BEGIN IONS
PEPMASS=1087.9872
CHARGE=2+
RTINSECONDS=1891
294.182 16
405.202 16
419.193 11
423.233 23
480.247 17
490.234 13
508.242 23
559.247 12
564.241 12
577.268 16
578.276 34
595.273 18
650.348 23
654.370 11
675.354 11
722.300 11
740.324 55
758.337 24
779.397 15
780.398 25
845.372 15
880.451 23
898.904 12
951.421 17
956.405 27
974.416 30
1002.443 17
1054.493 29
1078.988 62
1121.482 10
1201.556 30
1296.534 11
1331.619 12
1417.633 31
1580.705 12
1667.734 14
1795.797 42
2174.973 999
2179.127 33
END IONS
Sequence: TATYASYSEFC[+71.0371]TEGGIEFK (strong, 90%)
Mods: propionamide on C11
Formula: C97H139N21O34S
Monoisotopic mass: 2173.9514 Da
Precursor mass error: +3.9 ppm
Share of listed intensity explained: 84%
Precursor neutral mass: 2173.960 Da
Residues whose order the peaks leave open: T1-T3, Y4-A5, G14-E17, F18-K19
Peak identities: 294.182 y2; 419.193 b4-H2O; 480.247 a5; 490.234 b5-H2O; 508.242 b5; 577.268 b6-H2O; 595.273 b6; 650.348 y6; 740.324 b7-H2O; 758.337 b7; 779.397 y7; 845.372 b8; 880.451 y8; 951.421 y16++; 956.405 b9-H2O; 974.416 b9; 1054.493 y9; 1078.988 precursor-H2O++; 1121.482 b10; 1201.556 y10; 1417.633 y12; 1580.705 y13; 1667.734 y14; 2174.973 precursor

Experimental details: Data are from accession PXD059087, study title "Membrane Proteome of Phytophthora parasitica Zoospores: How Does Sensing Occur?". The sample derives from Phytophthora nicotianae. Conditions of this sample: material: zoospore cell body membrane fraction; time: zoospore stage; medium: V8 liquid medium, then 2% water agar for 7 days, zoospores released in water; extract: membrane-enriched (Mem-PER), SDS-PAGE gel band in-gel tryptic digest. Digested with trypsin. MS/MS acquired on timsTOF Pro.